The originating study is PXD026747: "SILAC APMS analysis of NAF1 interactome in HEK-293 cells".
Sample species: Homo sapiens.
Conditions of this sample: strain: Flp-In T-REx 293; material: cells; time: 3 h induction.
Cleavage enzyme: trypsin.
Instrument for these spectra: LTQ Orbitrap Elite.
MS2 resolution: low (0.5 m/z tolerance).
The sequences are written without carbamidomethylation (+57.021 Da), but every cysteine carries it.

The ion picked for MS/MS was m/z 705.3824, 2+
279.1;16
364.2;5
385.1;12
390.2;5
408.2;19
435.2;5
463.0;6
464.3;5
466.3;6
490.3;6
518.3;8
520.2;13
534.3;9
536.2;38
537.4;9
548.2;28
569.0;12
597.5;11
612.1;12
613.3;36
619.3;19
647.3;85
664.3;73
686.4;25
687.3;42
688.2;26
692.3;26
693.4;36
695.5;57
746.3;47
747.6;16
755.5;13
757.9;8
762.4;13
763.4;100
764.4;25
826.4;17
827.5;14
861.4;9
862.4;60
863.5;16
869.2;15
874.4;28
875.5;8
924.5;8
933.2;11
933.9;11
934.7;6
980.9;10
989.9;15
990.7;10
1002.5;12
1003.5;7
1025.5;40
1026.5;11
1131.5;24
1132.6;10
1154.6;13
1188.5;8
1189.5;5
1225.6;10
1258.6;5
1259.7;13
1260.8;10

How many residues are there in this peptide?
The peptide is 13 residues long.

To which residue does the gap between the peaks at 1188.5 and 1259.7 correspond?
The gap comes to 71.2. The residue that fits is alanine (A), residue mass 71.0.

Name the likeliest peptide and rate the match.
ALAEYVVQQEGAK(+4.03) (99%)

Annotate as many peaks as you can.
- 279.1: y(3)
- 385.1: b(4)
- 390.2: y(4)-18
- 408.2: y(4)
- 518.3: y(5)-18
- 520.2: a(5)
- 536.2: y(5)
- 537.4: y(5) M+1
- 548.2: b(5)
- 613.3: y(11)(2+)
- 619.3: a(6)
- 647.3: b(6)
- 664.3: y(6)
- 746.3: b(7)
- 763.4: y(7)
- 764.4: y(7) M+1
- 862.4: y(8)
- 863.5: y(8) M+1
- 874.4: b(8)
- 875.5: b(8) M+1
- 1002.5: b(9)
- 1003.5: b(9) M+1
- 1025.5: y(9)
- 1026.5: y(9) M+1
- 1131.5: b(10)
- 1132.6: b(10) M+1
- 1154.6: y(10)
- 1188.5: b(11)
- 1189.5: b(11) M+1
- 1225.6: y(11)
- 1259.7: b(12)
- 1260.8: b(12) M+1

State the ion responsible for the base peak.
The ion at m/z 763.4 is y(7), corresponding to the last 7 residues (VQQEGAK), charge 1+.

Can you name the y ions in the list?
y3, y4, y5, y6, y7, y8, y9, y10 and y11.